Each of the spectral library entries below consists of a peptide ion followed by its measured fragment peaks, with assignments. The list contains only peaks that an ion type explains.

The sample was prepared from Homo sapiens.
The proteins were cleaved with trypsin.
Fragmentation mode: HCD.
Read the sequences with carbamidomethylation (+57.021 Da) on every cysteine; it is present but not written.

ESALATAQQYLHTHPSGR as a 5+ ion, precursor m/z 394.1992
110.07 | 6 immonium H
136.08 | 9 immonium Y
199.07 | 10 b(2)-H2O
208.62 | 51 y(4)^2
319.17 | 14 y(3)
387.20 | 100 y(7)-H2O^2
396.20 | 15 y(7)^2
399.20 | 3 y(10)^3
416.22 | 33 y(4)
441.89 | 4 y(11)^3
442.22 | 4 y(11)^3 iso1
452.74 | 7 y(8)^2
534.27 | 8 y(9)^2
553.28 | 14 y(5)
589.79 | 5 y(10)-NH3^2
598.30 | 5 y(10)^2
653.82 | 4 y(11)-NH3^2
654.33 | 7 y(6)
662.33 | 4 y(11)^2
How sure: 0.99

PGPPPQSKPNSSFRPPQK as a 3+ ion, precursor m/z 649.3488
127.09 | 29 a(2)
129.10 | 24 y(1)-H2O
130.09 | 8 y(1)-NH3
147.11 | 8 y(1)
155.08 | 72 b(2)
167.12 | 12 int PP-CO
195.11 | 17 int PP
198.12 | 11 int PQ-CO
212.10 | 8 int PN
216.13 | 11 int SK
226.12 | 43 int PQ
252.14 | 19 b(3)
313.15 | 17 int PQS
323.17 | 16 int PPQ
349.19 | 19 b(4)
410.21 | 10 int PPQS
420.23 | 8 int PPPQ
441.25 | 19 int PQSK
451.27 | 8 y(4)-H2O
469.28 | 34 y(4)
538.30 | 52 int PPQSK
565.64 | 7 y(15)^3
579.31 | 3 y(10)^2
625.39 | 13 y(5)
635.35 | 12 int PPPQSK
686.87 | 4 y(12)^2
689.34 | 8 int PNSSFR
742.39 | 7 y(13)-NH3^2
772.45 | 17 y(6)
789.43 | 3 b(8)
790.92 | 8 y(14)-NH3^2
799.43 | 22 y(14)^2
847.95 | 29 y(15)^2
859.49 | 15 y(7)
946.52 | 21 y(8)
1060.55 | 10 y(9)
1139.61 | 7 y(10)-H2O
1140.58 | 14 y(10)-NH3
1157.61 | 100 y(10)
1285.70 | 4 y(11)
1597.85 | 4 y(14)
How sure: 0.99

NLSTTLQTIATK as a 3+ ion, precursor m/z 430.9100
129.10 | 22 y(1)-H2O
130.09 | 12 y(1)-NH3
147.11 | 31 y(1)
187.14 | 29 int TL-CO
200.14 | 100 a(2)
211.11 | 10 b(2)-NH3
215.14 | 18 int TL
228.13 | 58 b(2)
230.15 | 9 y(2)-H2O
248.16 | 41 y(2)
315.16 | 11 b(3)
319.20 | 72 y(3)
322.19 | 17 y(6)-H2O^2
398.20 | 10 b(4)-H2O
499.25 | 30 b(5)-H2O
515.31 | 8 y(5)-H2O
517.26 | 10 b(5)
533.33 | 82 y(5)
643.38 | 32 y(6)-H2O
644.36 | 53 y(6)-NH3
661.39 | 54 y(6)
756.46 | 11 y(7)-H2O
857.51 | 12 y(8)-H2O
875.52 | 8 y(8)
How sure: 0.90